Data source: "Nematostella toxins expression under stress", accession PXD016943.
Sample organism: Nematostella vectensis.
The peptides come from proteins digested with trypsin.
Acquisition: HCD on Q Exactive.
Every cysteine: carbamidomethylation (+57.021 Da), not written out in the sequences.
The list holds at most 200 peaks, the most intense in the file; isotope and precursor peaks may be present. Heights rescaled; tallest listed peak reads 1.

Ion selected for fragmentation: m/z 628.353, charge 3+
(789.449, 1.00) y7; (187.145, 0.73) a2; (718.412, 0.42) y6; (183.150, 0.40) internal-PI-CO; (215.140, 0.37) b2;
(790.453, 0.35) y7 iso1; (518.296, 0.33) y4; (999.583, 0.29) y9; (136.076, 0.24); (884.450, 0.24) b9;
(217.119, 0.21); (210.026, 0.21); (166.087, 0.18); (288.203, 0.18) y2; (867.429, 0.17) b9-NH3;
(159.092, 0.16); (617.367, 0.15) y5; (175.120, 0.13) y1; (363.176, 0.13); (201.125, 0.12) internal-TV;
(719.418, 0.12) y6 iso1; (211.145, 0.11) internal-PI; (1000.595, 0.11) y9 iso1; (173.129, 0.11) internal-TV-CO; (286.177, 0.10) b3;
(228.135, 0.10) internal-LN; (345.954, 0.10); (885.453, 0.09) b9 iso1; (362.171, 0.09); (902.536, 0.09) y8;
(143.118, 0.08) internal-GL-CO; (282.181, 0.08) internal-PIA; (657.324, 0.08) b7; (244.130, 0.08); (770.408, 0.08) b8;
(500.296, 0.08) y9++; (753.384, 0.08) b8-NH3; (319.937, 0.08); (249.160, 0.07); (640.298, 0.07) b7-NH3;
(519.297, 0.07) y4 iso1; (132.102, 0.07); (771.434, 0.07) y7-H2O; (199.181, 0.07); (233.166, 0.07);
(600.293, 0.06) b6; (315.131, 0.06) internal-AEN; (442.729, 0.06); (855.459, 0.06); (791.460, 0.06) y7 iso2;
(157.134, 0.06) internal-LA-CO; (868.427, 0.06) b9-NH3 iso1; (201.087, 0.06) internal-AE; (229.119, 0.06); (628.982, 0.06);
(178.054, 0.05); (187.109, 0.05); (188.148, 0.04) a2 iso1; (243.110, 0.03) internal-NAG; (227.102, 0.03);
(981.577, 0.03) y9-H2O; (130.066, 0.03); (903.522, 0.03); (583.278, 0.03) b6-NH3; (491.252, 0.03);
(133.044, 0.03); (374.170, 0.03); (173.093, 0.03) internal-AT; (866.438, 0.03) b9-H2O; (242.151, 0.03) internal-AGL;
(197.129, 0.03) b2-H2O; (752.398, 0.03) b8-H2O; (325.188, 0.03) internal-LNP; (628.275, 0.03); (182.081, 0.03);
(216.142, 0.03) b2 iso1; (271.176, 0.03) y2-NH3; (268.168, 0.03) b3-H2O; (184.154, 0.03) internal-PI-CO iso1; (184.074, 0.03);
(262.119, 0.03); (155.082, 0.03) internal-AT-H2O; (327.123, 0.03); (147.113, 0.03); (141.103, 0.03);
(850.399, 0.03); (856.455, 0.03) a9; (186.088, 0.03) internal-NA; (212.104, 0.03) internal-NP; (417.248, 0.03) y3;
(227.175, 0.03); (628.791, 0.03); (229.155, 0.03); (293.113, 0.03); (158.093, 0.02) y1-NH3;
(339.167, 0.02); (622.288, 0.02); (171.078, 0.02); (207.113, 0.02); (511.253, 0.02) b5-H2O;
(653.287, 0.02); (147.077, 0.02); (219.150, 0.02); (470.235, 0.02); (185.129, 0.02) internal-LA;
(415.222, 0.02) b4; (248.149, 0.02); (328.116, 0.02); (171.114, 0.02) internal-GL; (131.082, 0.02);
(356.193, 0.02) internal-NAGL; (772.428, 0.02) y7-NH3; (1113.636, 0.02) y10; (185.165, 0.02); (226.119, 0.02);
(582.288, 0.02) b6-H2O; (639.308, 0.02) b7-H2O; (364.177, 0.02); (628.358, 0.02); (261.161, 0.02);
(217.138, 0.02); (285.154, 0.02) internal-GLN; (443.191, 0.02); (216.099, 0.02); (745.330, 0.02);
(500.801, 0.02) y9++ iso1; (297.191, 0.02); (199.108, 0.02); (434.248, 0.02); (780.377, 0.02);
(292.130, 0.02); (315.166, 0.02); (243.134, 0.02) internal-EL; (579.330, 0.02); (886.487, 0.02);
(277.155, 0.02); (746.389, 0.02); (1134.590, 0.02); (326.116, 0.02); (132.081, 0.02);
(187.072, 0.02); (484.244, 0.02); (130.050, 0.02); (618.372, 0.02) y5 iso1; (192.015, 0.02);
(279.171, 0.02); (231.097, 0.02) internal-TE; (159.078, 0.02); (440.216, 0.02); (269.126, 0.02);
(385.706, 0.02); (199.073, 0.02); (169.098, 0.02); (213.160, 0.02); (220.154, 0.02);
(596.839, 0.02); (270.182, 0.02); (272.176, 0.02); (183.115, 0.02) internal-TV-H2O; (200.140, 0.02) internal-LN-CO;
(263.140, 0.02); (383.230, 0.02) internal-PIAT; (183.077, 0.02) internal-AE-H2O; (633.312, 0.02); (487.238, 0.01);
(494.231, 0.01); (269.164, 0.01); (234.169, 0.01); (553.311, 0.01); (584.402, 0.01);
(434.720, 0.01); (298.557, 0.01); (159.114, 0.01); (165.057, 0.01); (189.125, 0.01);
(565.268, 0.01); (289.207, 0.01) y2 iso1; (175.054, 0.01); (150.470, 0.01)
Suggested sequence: TLAENAGLNPIATVTELR
Confidence: 99%
Share of listed intensity explained: 67%; Cleavages seen: 15 of 17; Neutral mass: 1882.037 Da; Peptide ends: one end was not made by the enzyme